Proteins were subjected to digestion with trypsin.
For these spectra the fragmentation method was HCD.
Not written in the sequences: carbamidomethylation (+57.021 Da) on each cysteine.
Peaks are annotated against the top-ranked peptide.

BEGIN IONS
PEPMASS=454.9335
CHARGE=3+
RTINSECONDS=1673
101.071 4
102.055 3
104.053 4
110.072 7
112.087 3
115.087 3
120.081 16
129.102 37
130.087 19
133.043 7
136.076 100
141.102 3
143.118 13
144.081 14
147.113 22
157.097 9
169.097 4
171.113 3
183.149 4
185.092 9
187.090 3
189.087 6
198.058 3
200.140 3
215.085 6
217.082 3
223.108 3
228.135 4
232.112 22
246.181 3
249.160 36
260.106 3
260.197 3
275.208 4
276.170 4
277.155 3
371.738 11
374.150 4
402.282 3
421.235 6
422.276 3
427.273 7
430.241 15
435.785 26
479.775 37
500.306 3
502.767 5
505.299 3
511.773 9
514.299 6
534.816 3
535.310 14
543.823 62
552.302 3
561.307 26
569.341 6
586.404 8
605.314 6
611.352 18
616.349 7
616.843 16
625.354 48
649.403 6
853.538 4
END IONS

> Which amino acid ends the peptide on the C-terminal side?
Lysine, written K.

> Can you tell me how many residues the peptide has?
11 residues in total.

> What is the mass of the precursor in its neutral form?
1361.779 Da, i.e. (m/z − 1.00728) × 3.

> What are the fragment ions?
101.071 imm. Q; 102.055 imm. E; 112.087 imm. R-NH3; 129.102 y1-H2O; 130.087 y1-NH3; 136.076 imm. Y; 147.113 y1; 189.087 int(SE-CO); 217.082 int(SE); 246.181 y2; 249.160 a2; 277.155 b2; 402.282 y3; 427.273 y7-NH3^2+; 435.785 y7^2+; 500.306 y8^2+; 534.816 y9-H2O^2+; 535.310 y9-NH3^2+; 543.823 y9^2+; 586.404 y5; 616.349 y10-H2O^2+; 616.843 y10-NH3^2+; 625.354 y10^2+; 853.538 y7-NH3

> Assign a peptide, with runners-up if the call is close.
LYSEQRAIRVK
Reliability: 99%